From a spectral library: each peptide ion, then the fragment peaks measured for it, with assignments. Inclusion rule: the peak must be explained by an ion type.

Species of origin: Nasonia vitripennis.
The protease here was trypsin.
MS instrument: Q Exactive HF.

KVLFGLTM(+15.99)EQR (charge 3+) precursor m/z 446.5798
120.081 100 imm(F)
175.119 63 y1
303.176 31 y2
318.180 18 internal LFG
340.654 21 y5++
432.217 43 y3
515.258 30 y4-CH4SO
545.342 38 b5
579.251 39 y4
616.303 25 y5-CH4SO
658.423 24 b6
680.302 35 y5
How sure: 0.99

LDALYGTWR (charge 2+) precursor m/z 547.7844
86.097 100 imm(L/I)
136.075 20 imm(Y)
175.119 15 y1
201.123 19 a2
229.117 46 b2
300.154 44 b3
519.267 32 y4
682.328 66 y5
795.415 19 y6
866.448 24 y7
981.473 12 y8
How sure: 0.99

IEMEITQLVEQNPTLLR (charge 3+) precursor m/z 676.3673
175.119 56 y1
215.139 57 a2
243.133 48 b2
341.218 47 internal QLV
503.219 23 b4
599.387 100 y5
713.431 52 y6
841.492 48 y7
845.404 33 b7
958.490 23 b8
970.530 82 y8
1069.597 36 y9
How sure: 0.99

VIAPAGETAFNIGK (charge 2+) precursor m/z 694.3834
120.081 23 imm(F)
129.102 100 y1-H2O
130.086 9 y1-NH3
147.112 21 y1
185.164 34 a2
204.133 8 y2
213.159 36 b2
226.118 15 internal PAG
284.196 9 b3
552.786 36 y11++
750.406 6 y7
936.475 16 y9
1007.507 14 y10
1104.570 20 y11
1175.598 9 y12
How sure: 0.99